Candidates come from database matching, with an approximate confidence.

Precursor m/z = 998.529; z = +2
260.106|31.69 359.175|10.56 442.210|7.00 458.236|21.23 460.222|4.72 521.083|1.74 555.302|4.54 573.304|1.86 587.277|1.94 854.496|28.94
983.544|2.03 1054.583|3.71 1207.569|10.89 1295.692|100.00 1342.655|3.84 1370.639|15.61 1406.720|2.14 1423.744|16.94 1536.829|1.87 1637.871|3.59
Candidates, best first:
- MQVTLQPSGAVLALEPGER - favoured
- MQVTLQPSGAVLAIEPGER - outside chance
I/L variants: identical fragment masses.
Neutral mass: 1995.043 Da
Ions assigned under the best match: 260.106 = b2 | 359.175 = b3 | 442.210 = b4-H2O | 458.236 = y4 | 460.222 = b4 | 555.302 = b5-H2O | 573.304 = b5 | 587.277 = y5 | 983.544 = y9 | 1054.583 = y10 | 1295.692 = y13 | 1406.720 = y14-NH3 | 1423.744 = y14 | 1536.829 = y15 | 1637.871 = y16

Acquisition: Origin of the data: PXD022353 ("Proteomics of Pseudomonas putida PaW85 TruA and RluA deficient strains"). The sample was sourced from Pseudomonas putida KT2440. Recorded for this sample: strain: PaW85 (KT2440 isogenic); material: whole cells; genotype: truA deletion; medium: M9 glucose + casamino acids; time: mid-log phase. Digestion of the proteins employed trypsin. Which instrument? LTQ Orbitrap XL.